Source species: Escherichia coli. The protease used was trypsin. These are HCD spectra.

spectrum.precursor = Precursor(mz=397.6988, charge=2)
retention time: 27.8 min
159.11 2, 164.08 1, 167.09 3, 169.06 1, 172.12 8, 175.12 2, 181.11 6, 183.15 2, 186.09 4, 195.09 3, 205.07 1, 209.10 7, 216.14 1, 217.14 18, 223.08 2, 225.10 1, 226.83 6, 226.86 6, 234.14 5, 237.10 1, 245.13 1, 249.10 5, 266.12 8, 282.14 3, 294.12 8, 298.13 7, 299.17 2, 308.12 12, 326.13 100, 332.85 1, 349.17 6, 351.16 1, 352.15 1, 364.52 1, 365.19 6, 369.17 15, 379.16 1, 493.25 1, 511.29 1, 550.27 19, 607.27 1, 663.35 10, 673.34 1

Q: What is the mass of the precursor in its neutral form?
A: That works out to 793.383 Da: (m/z − 1.00728) × 2.

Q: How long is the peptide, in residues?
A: It contains 7 residues.

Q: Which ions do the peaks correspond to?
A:
234.14: y2
365.19: y3
493.25: y4
550.27: y5
663.35: y6
245.13: b2
216.14: y2-H2O
217.14: a2
299.17: internal LGQ

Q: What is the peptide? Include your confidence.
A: {"MLGQMSK": "99%"}

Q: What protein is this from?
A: Ribosomal RNA large subunit methyltransferase K/L (rlmL, Q8XDB2), residues 532 to 538.

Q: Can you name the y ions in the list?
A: y2, y3, y4, y5 and y6.

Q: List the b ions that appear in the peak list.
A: b2.